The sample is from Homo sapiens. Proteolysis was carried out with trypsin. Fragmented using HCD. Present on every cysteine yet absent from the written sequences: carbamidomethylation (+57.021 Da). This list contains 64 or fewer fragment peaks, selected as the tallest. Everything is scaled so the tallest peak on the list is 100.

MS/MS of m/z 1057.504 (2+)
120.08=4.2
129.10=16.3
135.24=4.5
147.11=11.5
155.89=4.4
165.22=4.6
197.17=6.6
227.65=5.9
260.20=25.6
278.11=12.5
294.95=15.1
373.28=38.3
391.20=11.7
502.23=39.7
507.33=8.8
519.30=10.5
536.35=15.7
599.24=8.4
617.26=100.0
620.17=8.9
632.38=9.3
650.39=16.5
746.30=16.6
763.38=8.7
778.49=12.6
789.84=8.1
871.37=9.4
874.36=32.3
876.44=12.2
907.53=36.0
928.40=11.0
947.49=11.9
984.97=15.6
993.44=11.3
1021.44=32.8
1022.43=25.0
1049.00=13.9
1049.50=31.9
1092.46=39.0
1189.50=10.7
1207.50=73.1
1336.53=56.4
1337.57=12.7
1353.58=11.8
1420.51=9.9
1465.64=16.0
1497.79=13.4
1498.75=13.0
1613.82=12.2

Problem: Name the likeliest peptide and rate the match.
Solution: {"ERTDDEQFADEKNYLIK": 0.99}

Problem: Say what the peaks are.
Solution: 120.08 -> imm. F, 129.10 -> y1-H2O, 147.11 -> y1, 260.20 -> y2, 278.11 -> int(NY), 373.28 -> y3, 391.20 -> int(NYL), 502.23 -> b4, 519.30 -> int(KNYL), 536.35 -> y4, 599.24 -> b5-H2O, 617.26 -> b5, 650.39 -> y5, 746.30 -> b6, 778.49 -> y6, 789.84 -> b13(2+), 871.37 -> b14(2+), 874.36 -> b7, 907.53 -> y7, 993.44 -> a8, 1021.44 -> b8, 1049.00 -> parent-NH3(2+), 1049.50 -> parent-NH3(2+) M+1, 1092.46 -> b9, 1207.50 -> b10, 1336.53 -> b11

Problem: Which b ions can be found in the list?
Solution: b4, b5, b6, b7, b8, b9, b10, b11, b13 and b14.

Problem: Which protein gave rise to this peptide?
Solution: Calcium-binding protein 39-like (CAB39L, Q9H9S4), residues 311 to 327.

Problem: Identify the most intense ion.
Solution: The peak at m/z 617.26 is b5: the first 5 residues (ERTDD), charge 1+.

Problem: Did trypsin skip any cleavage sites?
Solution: Missed cleavages: 2; C-terminal to R2 and K12.